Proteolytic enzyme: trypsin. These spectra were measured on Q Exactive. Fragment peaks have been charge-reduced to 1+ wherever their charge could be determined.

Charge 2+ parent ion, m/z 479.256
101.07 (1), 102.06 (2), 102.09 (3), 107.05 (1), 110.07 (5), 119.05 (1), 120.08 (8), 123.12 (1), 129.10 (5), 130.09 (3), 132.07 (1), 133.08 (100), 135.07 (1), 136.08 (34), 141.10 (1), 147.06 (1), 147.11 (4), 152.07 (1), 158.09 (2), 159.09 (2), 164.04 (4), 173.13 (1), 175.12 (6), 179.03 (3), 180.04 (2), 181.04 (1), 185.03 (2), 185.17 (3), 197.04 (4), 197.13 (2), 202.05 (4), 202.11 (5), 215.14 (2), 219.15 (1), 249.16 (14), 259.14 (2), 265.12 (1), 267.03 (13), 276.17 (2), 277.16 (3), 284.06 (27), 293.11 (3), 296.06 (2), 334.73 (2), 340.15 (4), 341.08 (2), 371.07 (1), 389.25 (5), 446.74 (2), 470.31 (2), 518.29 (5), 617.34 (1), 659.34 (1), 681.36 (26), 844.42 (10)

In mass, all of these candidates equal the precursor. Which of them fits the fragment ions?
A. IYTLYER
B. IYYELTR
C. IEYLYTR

IYYELTR, listed as B. The counts of b and y ions that match are 4 for A, 7 for B and 3 for C.

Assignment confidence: confident, 99%
Peaks accounted for:
mz,ion
102.06,imm(E)
136.08,imm(Y)
158.09,y1-NH3
175.12,y1
249.16,a2
276.17,y2
277.16,b2
389.25,y3
518.29,y4
681.36,y5
844.42,y6